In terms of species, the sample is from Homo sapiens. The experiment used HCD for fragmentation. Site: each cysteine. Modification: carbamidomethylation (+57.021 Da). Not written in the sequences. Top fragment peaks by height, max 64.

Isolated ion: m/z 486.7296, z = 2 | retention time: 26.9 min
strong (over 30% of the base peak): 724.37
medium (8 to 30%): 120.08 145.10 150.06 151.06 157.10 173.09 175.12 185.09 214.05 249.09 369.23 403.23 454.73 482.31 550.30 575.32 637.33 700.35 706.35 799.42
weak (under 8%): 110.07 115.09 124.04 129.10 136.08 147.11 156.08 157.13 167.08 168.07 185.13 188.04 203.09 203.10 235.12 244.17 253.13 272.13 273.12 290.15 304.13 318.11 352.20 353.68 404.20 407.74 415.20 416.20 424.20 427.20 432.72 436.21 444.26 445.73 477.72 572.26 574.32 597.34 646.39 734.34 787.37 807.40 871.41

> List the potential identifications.
TM(ox)SSFLDR
Probability: 99%

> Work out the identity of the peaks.
120.08 → imm(F)
175.12 → y1
185.09 → b2-CH4SO
249.09 → b2
272.13 → b3-CH4SO
273.12 → y2-NH3
290.15 → y2
318.11 → b3-H2O
353.68 → y6-H2O²⁺
403.23 → y3
427.20 → y7-H2O²⁺
436.21 → y7²⁺
454.73 → prec-CH4SO²⁺
477.72 → prec-H2O²⁺
550.30 → y4
637.33 → y5
706.35 → y6-H2O
724.37 → y6
734.34 → b7-CH4SO
807.40 → y7-CH4SO
871.41 → y7

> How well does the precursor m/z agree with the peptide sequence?
The theoretical m/z is 486.7264, which gives an error of +6.6 ppm.

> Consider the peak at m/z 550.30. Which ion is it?
You are looking at y4 at m/z 550.30, which corresponds to the last 4 residues (FLDR), charge 1+.